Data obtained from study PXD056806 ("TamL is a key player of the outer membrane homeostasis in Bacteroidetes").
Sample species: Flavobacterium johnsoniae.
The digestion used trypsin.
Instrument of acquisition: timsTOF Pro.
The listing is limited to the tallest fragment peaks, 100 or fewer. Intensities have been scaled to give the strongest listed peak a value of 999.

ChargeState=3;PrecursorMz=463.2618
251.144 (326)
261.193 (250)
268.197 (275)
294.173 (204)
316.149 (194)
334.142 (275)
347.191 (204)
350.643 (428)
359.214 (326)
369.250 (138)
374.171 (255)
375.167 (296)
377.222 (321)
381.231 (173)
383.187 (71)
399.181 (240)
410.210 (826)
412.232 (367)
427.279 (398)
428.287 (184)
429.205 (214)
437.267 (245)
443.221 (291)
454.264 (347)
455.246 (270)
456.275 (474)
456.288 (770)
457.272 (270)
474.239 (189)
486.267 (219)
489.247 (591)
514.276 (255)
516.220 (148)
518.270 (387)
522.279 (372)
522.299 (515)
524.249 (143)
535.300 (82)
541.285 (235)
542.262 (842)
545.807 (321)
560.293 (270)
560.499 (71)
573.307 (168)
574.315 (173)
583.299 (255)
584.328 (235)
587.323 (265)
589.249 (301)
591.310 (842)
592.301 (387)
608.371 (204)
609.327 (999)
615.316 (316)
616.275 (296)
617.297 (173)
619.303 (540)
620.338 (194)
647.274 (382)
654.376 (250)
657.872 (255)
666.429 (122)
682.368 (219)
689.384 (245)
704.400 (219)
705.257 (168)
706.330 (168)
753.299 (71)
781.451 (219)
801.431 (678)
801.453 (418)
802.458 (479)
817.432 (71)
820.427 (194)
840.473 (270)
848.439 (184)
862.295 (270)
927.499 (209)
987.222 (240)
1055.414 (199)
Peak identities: 591.310 [y5]; 704.400 [y6]; 801.453 [y7]; 456.288 [b4]; 587.323 [b5]; 573.307 [y5-H2O]; 455.246 [b8-NH3++]; 428.287 [a4]
Suggested sequence: DKLVMPLEMAIK
Certainty: highly likely, 90%
Close rivals: nothing close
Molecular formula: C62H110N14O17S2 | Theoretical neutral mass: 1386.7615 Da | Error: +1.5 ppm | Bonds covered: 4 of 11 | Residues whose order the peaks leave open: D1-V4, E8-K12